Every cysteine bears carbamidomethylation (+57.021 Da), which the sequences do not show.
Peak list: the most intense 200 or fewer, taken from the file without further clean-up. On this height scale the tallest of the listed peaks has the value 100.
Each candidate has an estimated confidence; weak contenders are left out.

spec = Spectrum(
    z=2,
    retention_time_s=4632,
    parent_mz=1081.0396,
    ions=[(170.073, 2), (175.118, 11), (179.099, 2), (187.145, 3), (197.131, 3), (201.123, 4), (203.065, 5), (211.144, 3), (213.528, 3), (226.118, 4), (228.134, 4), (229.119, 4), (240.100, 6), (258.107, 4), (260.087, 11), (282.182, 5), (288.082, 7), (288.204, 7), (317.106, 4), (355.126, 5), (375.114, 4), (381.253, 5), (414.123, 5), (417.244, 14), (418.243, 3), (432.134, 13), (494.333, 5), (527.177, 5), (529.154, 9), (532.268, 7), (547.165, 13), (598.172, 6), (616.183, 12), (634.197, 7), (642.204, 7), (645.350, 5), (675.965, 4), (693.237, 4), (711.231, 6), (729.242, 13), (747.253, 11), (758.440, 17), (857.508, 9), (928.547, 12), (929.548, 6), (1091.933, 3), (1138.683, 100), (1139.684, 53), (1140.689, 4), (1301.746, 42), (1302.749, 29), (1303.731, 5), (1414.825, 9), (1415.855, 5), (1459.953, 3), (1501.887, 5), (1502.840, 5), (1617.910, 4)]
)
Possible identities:
* (+42.01)-ASGDGDDSLYPIAVLIDELR | 0.99
Formula: C94H149N23O35
Calculated mass: 2160.0586 Da
Precursor error: +2.8 ppm
Matched intensity: 76%
Bonds covered: 13 of 19
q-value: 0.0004
Matched peaks: y1 (175.118), internal-SL (201.123), internal-DS (203.065), internal-PI (211.144), internal-ID (229.119), b3-H2O (240.100), b3 (258.107), internal-SGD (260.087), internal-PIA (282.182), internal-DGD (288.082), y2 (288.204), internal-SGDG (317.106), b4-H2O (355.126), internal-GDDS (375.114), y3 (417.244), internal-PIAVL (494.333), b6-H2O (527.177), y4 (532.268), b7-H2O (642.204), y5 (645.350), b8-H2O (729.242), b8 (747.253), y6 (758.440), y7 (857.508), y8 (928.547), y8 iso1 (929.548), y10 (1138.683), y10 iso1 (1139.684), y10 iso2 (1140.689), y11 (1301.746), y11 iso1 (1302.749), y12 (1414.825), y13 (1501.887)

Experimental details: Digestion: trypsin. Instrument = Orbitrap Fusion Lumos.